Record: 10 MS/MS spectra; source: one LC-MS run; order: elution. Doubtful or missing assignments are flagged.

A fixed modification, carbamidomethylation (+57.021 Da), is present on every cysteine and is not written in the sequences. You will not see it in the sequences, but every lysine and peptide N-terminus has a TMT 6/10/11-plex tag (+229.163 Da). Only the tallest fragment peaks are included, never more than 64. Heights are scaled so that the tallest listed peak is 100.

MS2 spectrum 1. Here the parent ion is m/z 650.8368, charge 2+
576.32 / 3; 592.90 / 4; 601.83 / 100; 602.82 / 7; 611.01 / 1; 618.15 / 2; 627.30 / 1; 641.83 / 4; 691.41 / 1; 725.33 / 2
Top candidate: RGS(+79.97)DAEK [high, 90%]
Modified residues: phosphorylation on S3 | Chemical formula: C45[13C]8H92N13[15N]2O20P | Explained intensity: 86% | Bonds covered: 1 of 6 | Protein: Arf-GAP with GTPase, ANK repeat and PH domain-containing protein 2 (Agap2, Q3UHD9) | Location: 648-654 | Protein's organism: Mus musculus
Peak identities: 576.32 (y3), 601.83 (prec-H3PO4^2), 627.30 (b4-H3PO4), 641.83 (prec-H2O^2)

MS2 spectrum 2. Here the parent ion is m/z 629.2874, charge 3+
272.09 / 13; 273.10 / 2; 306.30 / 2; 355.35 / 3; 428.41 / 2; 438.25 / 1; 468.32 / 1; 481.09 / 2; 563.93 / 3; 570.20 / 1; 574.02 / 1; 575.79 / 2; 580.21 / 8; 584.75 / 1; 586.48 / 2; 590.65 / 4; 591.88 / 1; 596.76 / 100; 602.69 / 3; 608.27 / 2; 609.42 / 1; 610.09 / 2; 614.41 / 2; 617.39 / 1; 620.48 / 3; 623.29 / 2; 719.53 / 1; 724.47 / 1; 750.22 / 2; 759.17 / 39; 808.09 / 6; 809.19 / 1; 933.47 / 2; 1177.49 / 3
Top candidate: SSESVVDEDGGRS(+79.97)PR [high, 90%]
Modified residues: phosphorylation on S13 | Chemical formula: C69[13C]4H122N22[15N]O33P | Explained intensity: 79% | Bonds covered: 4 of 14 | Protein: Microtubule-associated serine/threonine-protein kinase 3 (Mast3, Q3U214) | Location: 156-170 | Protein's organism: Mus musculus
Peak identities: 272.09 (y2), 355.35 (y6^2), 428.41 (y8-H3PO4^2), 580.21 (b9-H2O^2), 596.76 (prec-H3PO4^3), 620.48 (b4), 623.29 (prec-H2O^3), 759.17 (b13-H3PO4^2), 933.47 (b7), 1177.49 (b9)

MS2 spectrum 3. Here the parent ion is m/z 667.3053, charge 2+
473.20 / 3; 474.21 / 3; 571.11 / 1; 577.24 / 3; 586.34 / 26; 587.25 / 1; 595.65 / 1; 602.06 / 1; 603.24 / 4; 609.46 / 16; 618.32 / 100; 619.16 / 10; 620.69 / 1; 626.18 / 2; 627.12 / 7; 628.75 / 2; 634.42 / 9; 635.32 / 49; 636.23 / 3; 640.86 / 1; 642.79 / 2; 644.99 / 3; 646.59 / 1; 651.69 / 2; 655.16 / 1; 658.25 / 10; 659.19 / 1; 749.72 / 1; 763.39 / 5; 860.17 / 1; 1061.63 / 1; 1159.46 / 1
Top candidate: SSS(+79.97)M(+15.99)AAGLER [very low, 35%] or S(+79.97)SSM(+15.99)AAGLER [very low, 30%] or SS(+79.97)SM(+15.99)AAGLER [very low, 25%]
Too few site-determining ions to place the modification firmly.
Protein: BAR/IMD domain-containing adapter protein 2 (Baiap2, Q8BKX1) | Location: 365-374 | Protein's organism: Mus musculus
Peak identities for the leading candidate: 473.20 (b3-H3PO4), 618.32 (prec-H3PO4^2), 658.25 (prec-H2O^2), 763.39 (y7), 1061.63 (b9-H3PO4), 1159.46 (b9)

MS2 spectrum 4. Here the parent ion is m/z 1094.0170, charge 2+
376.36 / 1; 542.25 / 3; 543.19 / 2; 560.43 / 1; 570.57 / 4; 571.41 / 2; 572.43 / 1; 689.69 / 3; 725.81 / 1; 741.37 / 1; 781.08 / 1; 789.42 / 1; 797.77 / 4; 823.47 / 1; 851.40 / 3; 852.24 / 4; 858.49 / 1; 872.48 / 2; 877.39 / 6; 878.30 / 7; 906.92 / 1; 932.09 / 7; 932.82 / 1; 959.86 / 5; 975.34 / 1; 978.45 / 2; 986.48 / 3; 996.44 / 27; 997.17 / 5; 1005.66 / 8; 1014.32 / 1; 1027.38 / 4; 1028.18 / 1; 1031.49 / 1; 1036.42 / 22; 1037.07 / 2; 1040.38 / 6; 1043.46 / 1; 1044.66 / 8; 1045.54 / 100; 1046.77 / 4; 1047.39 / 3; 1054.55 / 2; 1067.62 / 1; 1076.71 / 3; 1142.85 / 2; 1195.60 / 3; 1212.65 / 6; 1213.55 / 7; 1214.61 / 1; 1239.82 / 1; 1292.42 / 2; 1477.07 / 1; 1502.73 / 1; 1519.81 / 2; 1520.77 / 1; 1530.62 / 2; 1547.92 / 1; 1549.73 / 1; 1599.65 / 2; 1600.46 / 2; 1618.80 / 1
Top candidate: SRS(+79.97)PGT(+79.97)PAGEGSGSPPK [moderate, 70%] or S(+79.97)RSPGT(+79.97)PAGEGSGSPPK [very low, 20%]
Too few site-determining ions to place the modification firmly.
Protein: Alpha-adducin (Add1, Q9QYC0) | Location: 353-369 | Protein's organism: Mus musculus
Peak identities for the leading candidate: 542.25 (b3-H3PO4), 570.57 (y3), 877.39 (b6-H3PO4), 1195.60 (y11-NH3), 1212.65 (y11), 1519.81 (b14-H3PO4), 1520.77 (b14-H3PO4 isotope)

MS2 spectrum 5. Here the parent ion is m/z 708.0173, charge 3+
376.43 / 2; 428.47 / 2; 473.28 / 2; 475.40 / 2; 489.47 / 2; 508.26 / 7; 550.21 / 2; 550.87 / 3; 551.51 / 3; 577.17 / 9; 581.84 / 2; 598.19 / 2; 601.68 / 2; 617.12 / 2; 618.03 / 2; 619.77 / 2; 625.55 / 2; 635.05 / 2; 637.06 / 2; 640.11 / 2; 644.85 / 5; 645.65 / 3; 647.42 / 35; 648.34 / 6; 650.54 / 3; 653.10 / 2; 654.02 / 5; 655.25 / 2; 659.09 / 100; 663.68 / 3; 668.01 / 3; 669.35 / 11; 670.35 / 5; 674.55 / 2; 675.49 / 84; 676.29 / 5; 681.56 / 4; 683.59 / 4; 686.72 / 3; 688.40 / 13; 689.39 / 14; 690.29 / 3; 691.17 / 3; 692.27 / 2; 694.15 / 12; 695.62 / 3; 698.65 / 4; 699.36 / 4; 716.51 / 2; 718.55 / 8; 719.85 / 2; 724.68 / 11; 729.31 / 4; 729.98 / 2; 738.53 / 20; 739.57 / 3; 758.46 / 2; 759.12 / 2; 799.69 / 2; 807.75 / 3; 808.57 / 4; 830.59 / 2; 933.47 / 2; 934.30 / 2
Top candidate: YDS(+79.97)PLHSASHAPSSK [high, 90%] or YDSPLHSAS(+79.97)HAPSSK [very low, 5%]
Too few site-determining ions to place the modification firmly.
Modified residues: phosphorylation on S3 | Chemical formula: C84[13C]8H143N22[15N]2O31P | Explained intensity: 47% | Bonds covered: 6 of 14 | Protein: Actin-binding LIM protein 1 (Ablim1, Q8K4G5) | Location: 721-735 | Protein's organism: Mus musculus
Peak identities for the leading candidate: 376.43 (y1), 508.26 (b2), 550.87 (y9^2), 577.17 (b3-H3PO4 or b14-H2O^3), 647.42 (y4), 648.34 (y4 isotope), 654.02 (b10-H3PO4^2), 675.49 (prec-H3PO4^3), 689.39 (b11-H3PO4^2), 694.15 (b10-H2O^2), 718.55 (y5), 724.68 (y12^2), 738.53 (b11^2), 759.12 (y13-H3PO4^2)

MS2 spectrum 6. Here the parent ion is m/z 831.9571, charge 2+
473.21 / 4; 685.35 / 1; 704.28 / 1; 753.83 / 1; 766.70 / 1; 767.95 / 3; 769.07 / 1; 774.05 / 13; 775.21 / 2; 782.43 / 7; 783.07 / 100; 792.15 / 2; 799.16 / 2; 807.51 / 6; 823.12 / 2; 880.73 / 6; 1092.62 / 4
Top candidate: SSS(+79.97)PDKFK [low, 60%] or S(+79.97)SSPDKFK [very low, 15%] or SS(+79.97)SPDKFK [very low, 10%]
Too few site-determining ions to place the modification firmly.
Protein: Coiled-coil domain-containing protein 6 (Ccdc6, D3YZP9) | Location: 410-417 | Protein's organism: Mus musculus
Peak identities for the leading candidate: 473.21 (b3-H3PO4), 685.35 (b5-H3PO4), 783.07 (prec-H3PO4^2), 880.73 (y3), 1092.62 (y5)

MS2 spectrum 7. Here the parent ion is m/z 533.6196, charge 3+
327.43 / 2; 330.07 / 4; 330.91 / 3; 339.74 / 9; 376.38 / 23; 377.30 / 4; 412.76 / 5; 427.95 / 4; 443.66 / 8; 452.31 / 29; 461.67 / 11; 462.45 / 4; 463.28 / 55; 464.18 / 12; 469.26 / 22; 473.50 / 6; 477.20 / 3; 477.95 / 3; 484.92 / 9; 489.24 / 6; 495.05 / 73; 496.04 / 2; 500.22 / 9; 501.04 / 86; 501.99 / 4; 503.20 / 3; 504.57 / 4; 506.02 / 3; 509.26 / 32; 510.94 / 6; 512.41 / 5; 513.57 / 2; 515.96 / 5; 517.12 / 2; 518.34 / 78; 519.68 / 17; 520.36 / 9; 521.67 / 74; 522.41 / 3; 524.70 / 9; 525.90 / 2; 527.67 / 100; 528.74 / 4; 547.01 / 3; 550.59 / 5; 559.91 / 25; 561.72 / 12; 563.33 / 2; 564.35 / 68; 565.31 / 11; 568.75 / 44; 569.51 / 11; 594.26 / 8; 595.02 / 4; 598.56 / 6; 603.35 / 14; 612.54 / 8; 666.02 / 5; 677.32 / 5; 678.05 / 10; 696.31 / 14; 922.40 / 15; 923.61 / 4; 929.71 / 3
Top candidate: ST(+79.97)PTPELTSK [low, 60%] or S(+79.97)TPTPELTSK [very low, 30%] or STPT(+79.97)PELTSK [very low, 10%]
Too few site-determining ions to place the modification firmly.
Protein: SH3-containing GRB2-like protein 3-interacting protein 1 (Sgip1, Q8VD37) | Location: 179-188 | Protein's organism: Mus musculus
Peak identities for the leading candidate: 376.38 (y1), 377.30 (y1 isotope), 412.76 (b6-H3PO4^2), 452.31 (y6^2), 461.67 (b6^2), 463.28 (y2), 464.18 (y2 isotope), 469.26 (b7-H3PO4^2), 501.04 (prec-H3PO4^3), 509.26 (b7-H2O^2), 518.34 (b7^2), 519.68 (b8-H3PO4^2), 527.67 (prec-H2O^3), 559.91 (b8-H2O^2), 563.33 (b9-H3PO4^2), 564.35 (y3), 565.31 (y3 isotope), 568.75 (b8^2), 603.35 (b9-H2O^2), 696.31 (b4), 922.40 (b6)

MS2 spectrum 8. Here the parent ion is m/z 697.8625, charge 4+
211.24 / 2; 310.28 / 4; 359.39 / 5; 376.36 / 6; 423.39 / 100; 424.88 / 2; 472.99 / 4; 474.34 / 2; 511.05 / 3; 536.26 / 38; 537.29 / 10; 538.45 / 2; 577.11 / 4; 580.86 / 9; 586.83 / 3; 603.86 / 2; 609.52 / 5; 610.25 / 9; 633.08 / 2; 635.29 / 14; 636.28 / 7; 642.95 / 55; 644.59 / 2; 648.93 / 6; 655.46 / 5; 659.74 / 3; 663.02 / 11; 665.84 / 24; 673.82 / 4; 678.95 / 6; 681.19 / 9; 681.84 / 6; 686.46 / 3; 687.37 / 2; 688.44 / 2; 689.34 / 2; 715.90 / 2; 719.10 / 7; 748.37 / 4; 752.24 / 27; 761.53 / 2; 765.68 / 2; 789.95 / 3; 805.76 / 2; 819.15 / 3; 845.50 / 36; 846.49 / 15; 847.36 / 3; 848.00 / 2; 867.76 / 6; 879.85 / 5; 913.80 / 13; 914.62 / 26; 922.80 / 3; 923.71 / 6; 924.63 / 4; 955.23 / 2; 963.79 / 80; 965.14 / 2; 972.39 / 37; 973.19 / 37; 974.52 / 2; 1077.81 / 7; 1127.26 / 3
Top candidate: LKEDSEAESTES(+79.97)VPLVCK [low, 55%] or LKEDSEAEST(+79.97)ESVPLVCK [very low, 20%] or LKEDSEAES(+79.97)TESVPLVCK [very low, 20%]
Too few site-determining ions to place the modification firmly.
Protein: Metabotropic glycine receptor (Gpr158, Q8C419) | Location: 861-878 | Protein's organism: Mus musculus
Peak identities for the leading candidate: 376.36 (y1), 423.39 (y5^2), 536.26 (y2), 537.29 (y2 isotope), 580.86 (b6^2), 635.29 (y3), 636.28 (y3 isotope), 665.84 (y10-H3PO4^2), 681.19 (b8^2), 748.37 (y4), 845.50 (y5), 846.49 (y5 isotope), 913.80 (y14-H2O^2 or b12-H2O^2), 923.71 (b13-H3PO4^2), 963.79 (b13-H2O^2 or b13-NH3^2), 972.39 (b13^2), 1127.26 (b16^2)

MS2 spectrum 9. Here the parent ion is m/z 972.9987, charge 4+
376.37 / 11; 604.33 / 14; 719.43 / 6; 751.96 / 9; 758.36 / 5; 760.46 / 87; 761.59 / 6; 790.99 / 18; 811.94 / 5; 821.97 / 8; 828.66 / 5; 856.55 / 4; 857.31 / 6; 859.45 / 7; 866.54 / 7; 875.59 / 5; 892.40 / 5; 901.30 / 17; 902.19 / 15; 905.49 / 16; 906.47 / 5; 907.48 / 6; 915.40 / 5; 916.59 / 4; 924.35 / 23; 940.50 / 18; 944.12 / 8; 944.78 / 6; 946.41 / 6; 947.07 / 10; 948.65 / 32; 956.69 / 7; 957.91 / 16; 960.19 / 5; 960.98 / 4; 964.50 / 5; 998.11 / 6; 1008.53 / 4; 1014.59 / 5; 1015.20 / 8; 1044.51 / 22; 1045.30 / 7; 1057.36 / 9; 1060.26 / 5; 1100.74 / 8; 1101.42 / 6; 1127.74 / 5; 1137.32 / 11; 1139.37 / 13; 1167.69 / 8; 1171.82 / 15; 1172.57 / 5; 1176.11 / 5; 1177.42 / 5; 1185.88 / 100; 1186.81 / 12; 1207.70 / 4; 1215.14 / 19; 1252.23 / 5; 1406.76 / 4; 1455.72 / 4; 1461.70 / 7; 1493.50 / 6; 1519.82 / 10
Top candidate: SSSLPSASGDSSNLPNAPATKPSIASTPLS(+79.97)PQAGR [high, 85%]
Modified residues: phosphorylation on S30 | Chemical formula: C156[13C]8H273N44[15N]2O60P | Explained intensity: 54% | Bonds covered: 9 of 34
Peak identities: 376.37 (a2), 604.33 (b4), 760.46 (b14^2 or a6), 790.99 (y21^3), 859.45 (b7), 901.30 (b17^2 or y15-H2O^2), 905.49 (y8), 906.47 (y8 isotope), 946.41 (b8), 947.07 (y17-H3PO4^2), 948.65 (prec-H3PO4^4), 1044.51 (y18^2), 1137.32 (y20^2), 1185.88 (y21^2), 1215.14 (b21^2), 1406.76 (b13), 1461.70 (y14), 1519.82 (b14)

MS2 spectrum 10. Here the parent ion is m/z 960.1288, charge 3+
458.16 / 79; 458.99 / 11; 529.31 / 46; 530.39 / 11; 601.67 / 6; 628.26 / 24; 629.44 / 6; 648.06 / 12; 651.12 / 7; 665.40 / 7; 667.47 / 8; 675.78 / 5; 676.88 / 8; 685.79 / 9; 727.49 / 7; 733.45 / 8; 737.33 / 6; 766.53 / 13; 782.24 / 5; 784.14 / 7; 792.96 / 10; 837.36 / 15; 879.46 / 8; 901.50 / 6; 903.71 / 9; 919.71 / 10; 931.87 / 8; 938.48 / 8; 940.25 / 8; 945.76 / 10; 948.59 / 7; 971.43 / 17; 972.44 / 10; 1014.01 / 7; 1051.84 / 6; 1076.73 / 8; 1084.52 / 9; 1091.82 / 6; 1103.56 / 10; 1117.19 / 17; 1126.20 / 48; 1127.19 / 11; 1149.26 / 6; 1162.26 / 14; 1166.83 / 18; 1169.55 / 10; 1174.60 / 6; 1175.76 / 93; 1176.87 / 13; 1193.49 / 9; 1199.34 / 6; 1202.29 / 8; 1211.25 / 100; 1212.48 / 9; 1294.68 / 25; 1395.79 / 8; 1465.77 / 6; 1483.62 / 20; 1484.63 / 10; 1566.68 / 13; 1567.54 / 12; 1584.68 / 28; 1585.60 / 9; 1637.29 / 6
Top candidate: TGLCS(+79.97)PEDNSLTPLLDEVVAPEGR [moderate, 80%] or T(+79.97)GLCSPEDNSLTPLLDEVVAPEGR [very low, 5%]
Too few site-determining ions to place the modification firmly.
Protein: Protein FAM171A2 (Fam171a2, A2A699) | Location: 735-758 | Protein's organism: Mus musculus
Peak identities for the leading candidate: 458.16 (y4), 458.99 (y4 isotope), 529.31 (y5), 530.39 (y5 isotope), 628.26 (y6), 629.44 (y6 isotope), 648.06 (y12^2), 685.79 (b10^2), 727.49 (y7), 792.96 (b12^2), 971.43 (y9), 972.44 (y9 isotope), 1076.73 (b17^2), 1084.52 (y10), 1117.19 (b18-H2O^2), 1126.20 (b18^2), 1162.26 (b20-H3PO4^2), 1166.83 (b19-H2O^2), 1169.55 (b8), 1175.76 (b19^2), 1202.29 (b20-H2O^2), 1211.25 (b20^2), 1294.68 (y12), 1395.79 (y13), 1483.62 (b11), 1484.63 (b11 isotope), 1566.68 (b12-H2O), 1567.54 (b12-H2O isotope), 1584.68 (b12), 1585.60 (b12 isotope)

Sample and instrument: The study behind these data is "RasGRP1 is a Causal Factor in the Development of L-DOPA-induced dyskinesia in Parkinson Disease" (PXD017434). The sample is from Mus musculus. The study asks how striatal RasGRP1 contributes to L-DOPA-induced dyskinesia in a 6-hydroxydopamine lesioned mouse model of Parkinson disease. Striatum from wild type and RasGRP1 knockout mice treated with L-DOPA was analysed by TMT-labelled phosphoproteomics, with both genotypes multiplexed in each plex. Striatum lysed in RIPA, acetone precipitated, reduced/alkylated, trypsin digested, TMT labelled and pooled; phosphopeptides enriched with Fe-NTA; nanoLC on PepMap C18 (240 min gradient), Orbitrap Fusion SPS-MS3. Sample conditions: material: striatum; treatment: L-DOPA; extract: phosphopeptide enrichment (Fe-NTA). The protease used was trypsin. Spectra from Orbitrap Fusion, fragmentation method CID. Expect fragment mass errors of up to 0.5 m/z.